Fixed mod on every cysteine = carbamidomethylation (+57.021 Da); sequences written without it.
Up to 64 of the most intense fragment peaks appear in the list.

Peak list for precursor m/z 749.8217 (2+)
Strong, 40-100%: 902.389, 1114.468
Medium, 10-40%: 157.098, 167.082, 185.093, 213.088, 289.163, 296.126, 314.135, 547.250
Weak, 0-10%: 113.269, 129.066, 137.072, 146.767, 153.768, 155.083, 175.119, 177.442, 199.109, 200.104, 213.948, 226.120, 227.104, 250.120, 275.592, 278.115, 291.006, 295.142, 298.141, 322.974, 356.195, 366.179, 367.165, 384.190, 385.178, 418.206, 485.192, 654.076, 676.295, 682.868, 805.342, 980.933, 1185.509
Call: SPQ[+0.9840]APDPEEEENR [confident, 98%]
Mods: deamidation on Q3
Protein: Fanconi anemia group E protein (FANCE, Q9HB96)
Location: 180-192
Organism: Homo sapiens
Measured neutral mass: 1497.629 Da
Residues whose order the peaks leave open: S1-P2, P5-D6
Matched peaks: {"175.12": "y1 +R", "289.16": "y2 +N", "418.21": "y3 +E", "547.25": "y4 +E", "676.30": "y5 +E", "805.34": "y6 +E", "902.39": "y7 +P", "1114.47": "y9 +PD", "1185.51": "y10 +A", "185.09": "b2 +SP", "314.14": "b3 +Q[+0.9840]", "385.18": "b4 +A", "167.08": "b2-H2O", "296.13": "b3-H2O", "367.17": "b4-H2O", "157.10": "a2", "199.11": "int(PQ[+0.9840]-CO)", "213.09": "int(PD)", "227.10": "int(PQ[+0.9840])", "298.14": "int(PQ[+0.9840]A)", "485.19": "int(PEEE)"}

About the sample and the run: The analysed material came from Homo sapiens. Protease: trypsin. Fragmentation = HCD.